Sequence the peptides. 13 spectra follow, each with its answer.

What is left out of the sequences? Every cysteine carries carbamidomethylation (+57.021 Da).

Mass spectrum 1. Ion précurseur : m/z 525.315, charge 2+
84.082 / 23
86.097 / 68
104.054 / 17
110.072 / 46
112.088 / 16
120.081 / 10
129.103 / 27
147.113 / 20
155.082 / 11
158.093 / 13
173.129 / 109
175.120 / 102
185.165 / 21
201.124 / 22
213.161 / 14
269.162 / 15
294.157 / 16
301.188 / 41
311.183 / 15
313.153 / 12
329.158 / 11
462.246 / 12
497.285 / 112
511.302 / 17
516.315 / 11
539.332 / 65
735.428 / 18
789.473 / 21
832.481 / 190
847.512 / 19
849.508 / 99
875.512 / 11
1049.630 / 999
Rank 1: SLPGRPPGIR (fairly high, 90%)
Formula: C46H80N16O12; Backbone bonds with an ion: 3 of 9
Assigned peaks:
175.120: y1 +R
539.332: y5
849.508: y8 +PGR
201.124: b2 +SL
511.302: b5 +PGR
875.512: b9
158.093: y1-NH3
735.428: y7-NH3
832.481: y8-NH3
173.129: a2
516.315: prec-H2O 2+
1049.630: prec
311.183: int PGR
86.097: L/I immonium
112.088: R-NH3 immonium

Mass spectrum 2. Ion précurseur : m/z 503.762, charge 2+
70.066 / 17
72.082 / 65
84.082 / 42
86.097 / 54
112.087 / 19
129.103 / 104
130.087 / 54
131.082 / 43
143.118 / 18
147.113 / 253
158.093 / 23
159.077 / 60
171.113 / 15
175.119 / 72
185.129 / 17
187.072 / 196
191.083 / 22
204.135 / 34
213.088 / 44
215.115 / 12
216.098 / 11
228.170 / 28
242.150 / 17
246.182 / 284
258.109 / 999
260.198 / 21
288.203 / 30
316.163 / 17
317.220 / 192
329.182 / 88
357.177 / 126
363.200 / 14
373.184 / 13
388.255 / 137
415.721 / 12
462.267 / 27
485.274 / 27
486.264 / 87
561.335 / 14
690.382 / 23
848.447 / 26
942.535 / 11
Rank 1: SAGTEVVSTR (fairly high, 90%)
Formula: C40H71N13O17; Backbone bonds with an ion: 7 of 9
Assigned peaks:
175.119: y1 +R
363.200: y3 +ST
462.267: y4 +V
561.335: y5 +V
690.382: y6 +E
848.447: y8 +GT
159.077: b2 +SA
216.098: b3 +G
158.093: y1-NH3
415.721: y8-H2O 2+
131.082: a2
72.082: V immonium
112.087: R-NH3 immonium

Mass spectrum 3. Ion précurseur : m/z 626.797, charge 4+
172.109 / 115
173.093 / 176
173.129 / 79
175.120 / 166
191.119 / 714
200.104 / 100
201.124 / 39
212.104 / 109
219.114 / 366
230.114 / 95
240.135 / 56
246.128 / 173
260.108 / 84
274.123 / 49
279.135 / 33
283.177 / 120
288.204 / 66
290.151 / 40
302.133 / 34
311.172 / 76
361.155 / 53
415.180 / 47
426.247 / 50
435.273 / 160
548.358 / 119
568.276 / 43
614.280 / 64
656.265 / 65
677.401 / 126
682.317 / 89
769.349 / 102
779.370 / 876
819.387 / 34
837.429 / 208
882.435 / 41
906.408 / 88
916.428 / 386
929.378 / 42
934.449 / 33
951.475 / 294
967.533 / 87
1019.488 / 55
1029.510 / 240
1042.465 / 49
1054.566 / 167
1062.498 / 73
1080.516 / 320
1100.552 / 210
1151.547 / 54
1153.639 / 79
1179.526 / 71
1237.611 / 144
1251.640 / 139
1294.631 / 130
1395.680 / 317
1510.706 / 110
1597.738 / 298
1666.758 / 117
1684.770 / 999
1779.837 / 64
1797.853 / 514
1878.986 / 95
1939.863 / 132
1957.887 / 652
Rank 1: AFAGTVCLSSDTGHALHPNYTER (high, 99%)
Formula: C107H162N32O36S; Backbone bonds with an ion: 17 of 22
Assigned peaks:
175.120: y1 +R
568.276: y4 +YTE
682.317: y5 +N
779.370: y6 +P
916.428: y7 +H
1029.510: y8 +L
1100.552: y9 +A
1237.611: y10 +H
1294.631: y11 +G
1395.680: y12 +T
1510.706: y13 +D
1597.738: y14 +S
1684.770: y15 +S
1797.853: y16 +L
1957.887: y17 +C
219.114: b2 +AF
290.151: b3 +A
1666.758: y15-H2O
1779.837: y16-H2O
1939.863: y17-H2O
191.119: a2
173.129: int TV-CO
201.124: int TV
212.104: int PN
230.114: int AGT
246.128: int CL-CO
260.108: int VC
274.123: int CL
361.155: int TVC

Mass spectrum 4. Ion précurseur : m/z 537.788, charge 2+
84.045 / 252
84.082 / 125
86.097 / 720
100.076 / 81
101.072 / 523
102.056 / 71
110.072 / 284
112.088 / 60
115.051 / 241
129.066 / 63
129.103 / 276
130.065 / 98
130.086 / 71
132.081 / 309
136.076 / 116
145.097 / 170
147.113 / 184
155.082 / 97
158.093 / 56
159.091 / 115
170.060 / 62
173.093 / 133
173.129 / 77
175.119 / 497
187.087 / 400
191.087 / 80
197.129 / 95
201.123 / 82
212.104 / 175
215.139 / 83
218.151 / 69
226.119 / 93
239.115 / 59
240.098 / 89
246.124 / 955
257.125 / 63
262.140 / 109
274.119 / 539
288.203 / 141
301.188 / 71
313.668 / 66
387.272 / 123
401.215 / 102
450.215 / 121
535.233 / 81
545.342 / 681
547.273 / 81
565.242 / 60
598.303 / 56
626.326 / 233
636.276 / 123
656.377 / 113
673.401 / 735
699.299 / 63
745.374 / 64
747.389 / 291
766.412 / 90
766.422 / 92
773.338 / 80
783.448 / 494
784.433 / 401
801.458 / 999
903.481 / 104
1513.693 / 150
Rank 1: SWQQGTVIR (high, 99%)
Formula: C47H75N15O14; Backbone bonds with an ion: 6 of 8
Assigned peaks:
175.119: y1 +R
288.203: y2 +I
387.272: y3 +V
545.342: y5 +GT
673.401: y6 +Q
801.458: y7 +Q
274.119: b2 +SW
158.093: y1-NH3
656.377: y6-NH3
783.448: y7-H2O
784.433: y7-NH3
246.124: a2
173.129: int TV-CO
201.123: int TV
257.125: int QQ
84.045: Q-NH3 immonium
86.097: L/I immonium
101.072: Q immonium
112.088: R-NH3 immonium
159.091: W immonium

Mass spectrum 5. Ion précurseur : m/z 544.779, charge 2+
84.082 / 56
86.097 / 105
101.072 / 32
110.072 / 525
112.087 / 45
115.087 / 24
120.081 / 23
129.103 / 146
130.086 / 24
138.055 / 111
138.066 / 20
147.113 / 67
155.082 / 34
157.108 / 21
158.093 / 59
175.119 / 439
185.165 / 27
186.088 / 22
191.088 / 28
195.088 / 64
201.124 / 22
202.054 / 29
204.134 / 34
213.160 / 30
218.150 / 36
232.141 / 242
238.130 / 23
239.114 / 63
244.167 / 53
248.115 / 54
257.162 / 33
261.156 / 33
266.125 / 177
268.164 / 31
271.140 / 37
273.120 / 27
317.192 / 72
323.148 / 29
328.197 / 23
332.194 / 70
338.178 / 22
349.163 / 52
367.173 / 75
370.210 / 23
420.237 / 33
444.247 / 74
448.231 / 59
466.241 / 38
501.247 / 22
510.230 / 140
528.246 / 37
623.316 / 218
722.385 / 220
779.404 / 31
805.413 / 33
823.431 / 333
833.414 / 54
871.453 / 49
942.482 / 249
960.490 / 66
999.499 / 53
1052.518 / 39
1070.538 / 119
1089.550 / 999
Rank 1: AGHTVIGYDR (high, 99%)
Formula: C47H73N15O15; Backbone bonds with an ion: 6 of 9
Assigned peaks:
175.119: y1 +R
510.230: y4 +GYD
623.316: y5 +I
722.385: y6 +V
823.431: y7 +T
960.490: y8 +H
266.125: b3 +AGH
367.173: b4 +T
466.241: b5 +V
157.108: y1-H2O
158.093: y1-NH3
273.120: y2-NH3
942.482: y8-H2O
999.499: y9-H2O
248.115: b3-H2O
349.163: b4-H2O
448.231: b5-H2O
101.072: a2
238.130: a3
185.165: int VI-CO
195.088: int GH
201.124: int TV
213.160: int VI
239.114: int HT
86.097: L/I immonium
110.072: H immonium
112.087: R-NH3 immonium

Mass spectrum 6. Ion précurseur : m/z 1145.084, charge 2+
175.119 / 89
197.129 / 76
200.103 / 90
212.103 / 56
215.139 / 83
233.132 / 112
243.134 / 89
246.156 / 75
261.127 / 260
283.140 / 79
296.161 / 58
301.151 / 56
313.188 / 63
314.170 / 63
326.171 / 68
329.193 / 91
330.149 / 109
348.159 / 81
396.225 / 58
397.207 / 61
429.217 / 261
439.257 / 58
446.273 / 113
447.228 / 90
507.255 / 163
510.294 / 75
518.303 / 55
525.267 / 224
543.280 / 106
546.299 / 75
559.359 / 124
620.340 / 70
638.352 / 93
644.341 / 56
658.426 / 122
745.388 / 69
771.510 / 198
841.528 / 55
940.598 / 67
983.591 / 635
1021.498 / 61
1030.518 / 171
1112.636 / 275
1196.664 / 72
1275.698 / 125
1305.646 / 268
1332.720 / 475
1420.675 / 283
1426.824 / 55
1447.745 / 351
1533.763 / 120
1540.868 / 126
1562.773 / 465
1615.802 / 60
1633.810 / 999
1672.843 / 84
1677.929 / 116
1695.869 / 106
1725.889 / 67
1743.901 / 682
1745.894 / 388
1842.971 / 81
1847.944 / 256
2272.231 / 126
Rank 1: ELAQTIADDGYEPDIVLSIAR (high, 99%)
Formula: C100H161N25O36; Backbone bonds with an ion: 17 of 20
Assigned peaks:
175.119: y1 +R
246.156: y2 +A
446.273: y4 +SI
559.359: y5 +L
658.426: y6 +V
771.510: y7 +I
983.591: y9 +PD
1112.636: y10 +E
1275.698: y11 +Y
638.352: y11 2+
1332.720: y12 +G
1447.745: y13 +D
1562.773: y14 +D
1633.810: y15 +A
1847.944: y17 +TI
243.134: b2 +EL
314.170: b3 +A
543.280: b5 +QT
1615.802: y15-H2O
296.161: b3-H2O
525.267: b5-H2O
215.139: a2
200.103: int AQ
283.140: int AQT-H2O
301.151: int AQT
313.188: int LAQ
326.171: int PDI

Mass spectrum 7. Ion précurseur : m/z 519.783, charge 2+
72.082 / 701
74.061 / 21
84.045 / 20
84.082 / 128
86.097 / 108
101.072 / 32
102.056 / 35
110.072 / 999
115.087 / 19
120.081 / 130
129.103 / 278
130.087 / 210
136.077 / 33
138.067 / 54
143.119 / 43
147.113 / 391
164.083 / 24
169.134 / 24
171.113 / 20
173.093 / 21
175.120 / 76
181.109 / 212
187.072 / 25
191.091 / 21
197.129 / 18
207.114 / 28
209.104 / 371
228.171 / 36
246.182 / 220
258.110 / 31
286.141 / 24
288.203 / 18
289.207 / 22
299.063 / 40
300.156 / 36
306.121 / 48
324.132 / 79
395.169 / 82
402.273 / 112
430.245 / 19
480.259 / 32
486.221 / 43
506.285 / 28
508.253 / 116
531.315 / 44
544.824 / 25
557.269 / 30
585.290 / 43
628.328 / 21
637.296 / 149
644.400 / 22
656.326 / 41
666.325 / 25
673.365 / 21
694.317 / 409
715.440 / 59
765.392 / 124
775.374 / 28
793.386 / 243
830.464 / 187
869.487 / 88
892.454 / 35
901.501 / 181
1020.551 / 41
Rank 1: HADALEGVVK (high, 99%)
Formula: C45H75N13O15; Backbone bonds with an ion: 9 of 9
Assigned peaks:
147.113: y1 +K
246.182: y2 +V
402.273: y4 +GV
531.315: y5 +E
644.400: y6 +L
715.440: y7 +A
830.464: y8 +D
901.501: y9 +A
209.104: b2 +HA
324.132: b3 +D
395.169: b4 +A
508.253: b5 +L
637.296: b6 +E
694.317: b7 +G
793.386: b8 +V
892.454: b9 +V
129.103: y1-H2O
130.087: y1-NH3
228.171: y2-H2O
191.091: b2-H2O
306.121: b3-H2O
775.374: b8-H2O
181.109: a2
480.259: a5
666.325: a7
765.392: a8
187.072: int AD
258.110: int ADA
286.141: int EGV
300.156: int DAL
72.082: V immonium
84.045: E-H2O immonium
84.082: K-NH3 immonium
86.097: L/I immonium
102.056: E immonium
110.072: H immonium

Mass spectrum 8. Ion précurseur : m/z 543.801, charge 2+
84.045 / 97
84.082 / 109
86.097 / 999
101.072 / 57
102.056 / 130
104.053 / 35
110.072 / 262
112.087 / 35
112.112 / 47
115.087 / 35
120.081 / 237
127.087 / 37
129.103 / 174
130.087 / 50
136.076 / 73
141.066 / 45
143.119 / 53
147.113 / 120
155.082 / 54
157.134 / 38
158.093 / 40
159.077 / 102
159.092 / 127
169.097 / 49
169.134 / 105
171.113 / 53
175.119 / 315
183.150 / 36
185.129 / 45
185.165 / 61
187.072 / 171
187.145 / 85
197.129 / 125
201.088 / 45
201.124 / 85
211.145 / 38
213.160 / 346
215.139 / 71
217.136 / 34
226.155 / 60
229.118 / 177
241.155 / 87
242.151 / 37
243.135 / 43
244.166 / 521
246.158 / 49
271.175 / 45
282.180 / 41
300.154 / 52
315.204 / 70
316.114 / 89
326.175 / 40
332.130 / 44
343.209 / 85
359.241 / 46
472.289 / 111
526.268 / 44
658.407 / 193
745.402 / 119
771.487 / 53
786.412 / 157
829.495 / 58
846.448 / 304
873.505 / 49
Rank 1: GEELWLLAR (high, 99%)
Formula: C50H79N13O14; Backbone bonds with an ion: 6 of 8
Assigned peaks:
175.119: y1 +R
246.158: y2 +A
359.241: y3 +L
658.407: y5 +WL
771.487: y6 +L
187.072: b2 +GE
316.114: b3 +E
158.093: y1-NH3
159.077: a2
84.045: E-H2O immonium
86.097: L/I immonium
102.056: E immonium
112.087: R-NH3 immonium
159.092: W immonium

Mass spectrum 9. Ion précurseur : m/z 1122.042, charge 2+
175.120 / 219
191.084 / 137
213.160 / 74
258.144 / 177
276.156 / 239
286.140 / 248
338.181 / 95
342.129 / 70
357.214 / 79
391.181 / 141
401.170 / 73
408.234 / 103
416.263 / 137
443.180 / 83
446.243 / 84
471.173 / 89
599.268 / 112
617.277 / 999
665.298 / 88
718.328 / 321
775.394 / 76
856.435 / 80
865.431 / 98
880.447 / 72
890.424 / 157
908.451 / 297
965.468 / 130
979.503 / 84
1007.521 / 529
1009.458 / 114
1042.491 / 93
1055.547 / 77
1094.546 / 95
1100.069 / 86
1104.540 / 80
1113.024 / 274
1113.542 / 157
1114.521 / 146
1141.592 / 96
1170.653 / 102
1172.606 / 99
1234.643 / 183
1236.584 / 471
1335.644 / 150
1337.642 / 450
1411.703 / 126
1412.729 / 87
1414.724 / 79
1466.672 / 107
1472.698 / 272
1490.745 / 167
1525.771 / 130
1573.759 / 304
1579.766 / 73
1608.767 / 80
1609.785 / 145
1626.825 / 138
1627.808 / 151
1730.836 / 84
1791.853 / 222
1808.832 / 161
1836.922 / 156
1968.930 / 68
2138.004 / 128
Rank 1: GIDVEGVTHVINYQTPEDEK (high, 99%)
Formula: C97H151N25O36; Backbone bonds with an ion: 11 of 19
Assigned peaks:
276.156: y2 +EK
391.181: y3 +D
617.277: y5 +PE
718.328: y6 +T
1009.458: y8 +YQ
1236.584: y10 +IN
1335.644: y11 +V
1472.698: y12 +H
1573.759: y13 +T
865.431: y15 2+ +GV
286.140: b3 +GID
908.451: b9
1007.521: b10 +V
1234.643: b12 +IN
1525.771: b14 +YQ
1626.825: b15 +T
599.268: y5-H2O
856.435: y15-H2O 2+
890.424: b9-H2O
1609.785: b15-NH3
258.144: a3
1113.024: prec-H2O 2+
1113.542: prec-NH3 2+
213.160: int VI
338.181: int VTH
342.129: int PED
401.170: int DVEG
443.180: int TPED
471.173: int PEDE

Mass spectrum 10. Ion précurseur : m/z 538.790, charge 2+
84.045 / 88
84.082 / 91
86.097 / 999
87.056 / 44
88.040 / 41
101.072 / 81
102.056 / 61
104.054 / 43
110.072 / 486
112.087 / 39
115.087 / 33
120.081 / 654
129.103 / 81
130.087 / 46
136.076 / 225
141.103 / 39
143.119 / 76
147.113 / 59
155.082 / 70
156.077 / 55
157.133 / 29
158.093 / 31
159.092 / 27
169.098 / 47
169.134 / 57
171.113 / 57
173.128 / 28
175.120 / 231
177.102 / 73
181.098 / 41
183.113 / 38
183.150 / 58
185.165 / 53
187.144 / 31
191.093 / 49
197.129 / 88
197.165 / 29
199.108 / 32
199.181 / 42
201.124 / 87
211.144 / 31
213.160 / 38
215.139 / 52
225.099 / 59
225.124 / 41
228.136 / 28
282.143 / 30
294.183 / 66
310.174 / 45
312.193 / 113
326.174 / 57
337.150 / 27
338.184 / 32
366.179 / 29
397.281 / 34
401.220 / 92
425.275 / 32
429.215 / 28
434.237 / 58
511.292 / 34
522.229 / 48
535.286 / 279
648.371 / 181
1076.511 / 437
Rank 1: [Gln->pyro-Glu]-QLGFITTSAR (high, 99%)
Formula: C48H77N13O15; Backbone bonds with an ion: 6 of 9
Assigned peaks:
175.120: y1 +R
434.237: y4 +TSA
535.286: y5 +T
648.371: y6 +I
225.124: b2 +[Gln->pyro-Glu]-QL
282.143: b3 +G
429.215: b4 +F
158.093: y1-NH3
84.045: a1
197.129: a2
401.220: a4
143.119: int LG-CO
171.113: int LG
187.144: int IT-CO
215.139: int IT
86.097: L/I immonium
101.072: Q immonium
112.087: R-NH3 immonium
120.081: F immonium

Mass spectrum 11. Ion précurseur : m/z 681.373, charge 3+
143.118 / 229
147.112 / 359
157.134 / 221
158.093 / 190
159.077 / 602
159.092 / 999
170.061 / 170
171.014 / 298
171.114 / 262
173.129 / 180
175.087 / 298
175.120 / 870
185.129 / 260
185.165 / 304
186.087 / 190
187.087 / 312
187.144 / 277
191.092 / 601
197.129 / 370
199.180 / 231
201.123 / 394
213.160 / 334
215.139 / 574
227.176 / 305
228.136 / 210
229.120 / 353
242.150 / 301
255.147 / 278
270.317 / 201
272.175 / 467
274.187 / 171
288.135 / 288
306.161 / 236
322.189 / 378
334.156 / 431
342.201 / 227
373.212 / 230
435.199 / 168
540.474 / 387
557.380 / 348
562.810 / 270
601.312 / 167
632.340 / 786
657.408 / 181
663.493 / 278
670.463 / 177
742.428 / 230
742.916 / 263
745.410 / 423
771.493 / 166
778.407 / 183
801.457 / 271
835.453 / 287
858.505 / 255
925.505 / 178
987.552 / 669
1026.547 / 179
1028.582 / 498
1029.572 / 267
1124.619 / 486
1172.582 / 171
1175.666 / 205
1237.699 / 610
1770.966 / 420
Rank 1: SALTWFVLHELLGQSNVK (high, 99%)
Formula: C95H148N24O26; Backbone bonds with an ion: 11 of 17
Assigned peaks:
147.112: y1 +K
632.340: y6
745.410: y7 +L
858.505: y8 +L
987.552: y9 +E
1124.619: y10 +H
562.810: y10 2+
1237.699: y11 +L
742.428: y13 2+ +FV
835.453: y14 2+ +W
1770.966: y15 +T
159.077: b2 +SA
373.212: b4 +LT
159.092: W immonium

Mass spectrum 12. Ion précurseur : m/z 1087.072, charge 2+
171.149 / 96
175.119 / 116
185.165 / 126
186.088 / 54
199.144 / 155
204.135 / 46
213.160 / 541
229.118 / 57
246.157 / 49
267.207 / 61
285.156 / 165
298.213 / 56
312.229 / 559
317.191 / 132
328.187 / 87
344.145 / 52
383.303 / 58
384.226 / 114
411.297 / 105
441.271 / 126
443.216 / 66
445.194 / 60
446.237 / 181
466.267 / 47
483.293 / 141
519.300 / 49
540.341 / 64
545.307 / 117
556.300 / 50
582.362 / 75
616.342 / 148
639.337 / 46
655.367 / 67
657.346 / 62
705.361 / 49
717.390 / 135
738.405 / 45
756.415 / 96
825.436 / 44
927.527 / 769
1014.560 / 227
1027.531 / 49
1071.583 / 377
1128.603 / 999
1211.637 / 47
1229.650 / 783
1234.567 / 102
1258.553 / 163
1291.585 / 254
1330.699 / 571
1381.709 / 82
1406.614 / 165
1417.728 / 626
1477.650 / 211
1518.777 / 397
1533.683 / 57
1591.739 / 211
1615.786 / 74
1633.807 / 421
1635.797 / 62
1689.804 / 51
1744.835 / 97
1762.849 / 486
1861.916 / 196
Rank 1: VLVVEDTSTTGGSPLTAVEAAR (high, 99%)
Formula: C92H157N25O35; Backbone bonds with an ion: 19 of 21
Assigned peaks:
175.119: y1 +R
246.157: y2 +A
317.191: y3 +A
446.237: y4 +E
545.307: y5 +V
616.342: y6 +A
717.390: y7 +T
927.527: y9 +PL
1014.560: y10 +S
1071.583: y11 +G
1128.603: y12 +G
1229.650: y13 +T
1330.699: y14 +T
1417.728: y15 +S
1518.777: y16 +T
1633.807: y17 +D
1762.849: y18 +E
1861.916: y19 +V
213.160: b2 +VL
312.229: b3 +V
411.297: b4 +V
540.341: b5 +E
655.367: b6 +D
756.415: b7 +T
1211.637: y13-H2O
1615.786: y17-H2O
1744.835: y18-H2O
738.405: b7-H2O
825.436: b8-H2O
1027.531: b10-H2O
185.165: a2
383.303: a4
171.149: int VV-CO
199.144: int VV
229.118: int VE
328.187: int VVE
344.145: int VED
441.271: int LVVE
443.216: int VVED
445.194: int VEDT

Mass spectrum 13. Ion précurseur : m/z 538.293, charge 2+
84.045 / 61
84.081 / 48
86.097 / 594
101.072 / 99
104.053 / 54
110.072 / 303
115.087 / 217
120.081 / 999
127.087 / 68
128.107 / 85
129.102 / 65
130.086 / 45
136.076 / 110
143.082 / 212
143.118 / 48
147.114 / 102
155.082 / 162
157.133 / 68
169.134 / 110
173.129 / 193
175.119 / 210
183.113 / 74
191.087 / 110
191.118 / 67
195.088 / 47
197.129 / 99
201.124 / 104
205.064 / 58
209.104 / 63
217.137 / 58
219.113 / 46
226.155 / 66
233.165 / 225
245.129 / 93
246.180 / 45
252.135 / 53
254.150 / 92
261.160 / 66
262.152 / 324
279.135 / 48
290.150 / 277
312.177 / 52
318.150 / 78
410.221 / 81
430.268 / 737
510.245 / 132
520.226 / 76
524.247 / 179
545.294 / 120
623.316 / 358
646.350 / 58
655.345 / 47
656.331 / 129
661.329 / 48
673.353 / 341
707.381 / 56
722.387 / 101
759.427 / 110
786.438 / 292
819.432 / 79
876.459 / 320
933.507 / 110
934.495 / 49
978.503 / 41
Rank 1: AAFLQDPSVK (high, 99%)
Formula: C49H78N12O15; Backbone bonds with an ion: 7 of 9
Assigned peaks:
147.114: y1 +K
246.180: y2 +V
430.268: y4 +PS
545.294: y5 +D
673.353: y6 +Q
786.438: y7 +L
933.507: y8 +F
143.082: b2 +AA
290.150: b3 +F
129.102: y1-H2O
130.086: y1-NH3
655.345: y6-H2O
656.331: y6-NH3
115.087: a2
191.118: int AF-CO
219.113: int AF
233.165: int FL-CO
261.160: int FL
84.045: Q-NH3 immonium
84.081: K-NH3 immonium
86.097: L/I immonium
101.072: Q immonium
120.081: F immonium

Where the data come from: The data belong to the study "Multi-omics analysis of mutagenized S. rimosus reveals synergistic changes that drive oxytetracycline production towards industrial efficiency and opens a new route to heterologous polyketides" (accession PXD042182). Taxonomy: Streptomyces rimosus subsp. rimosus. Digestion of the proteins employed trypsin. Instrument for these spectra: Q Exactive HF. Where isotope peaks gave a fragment's charge, it was converted to its singly charged m/z.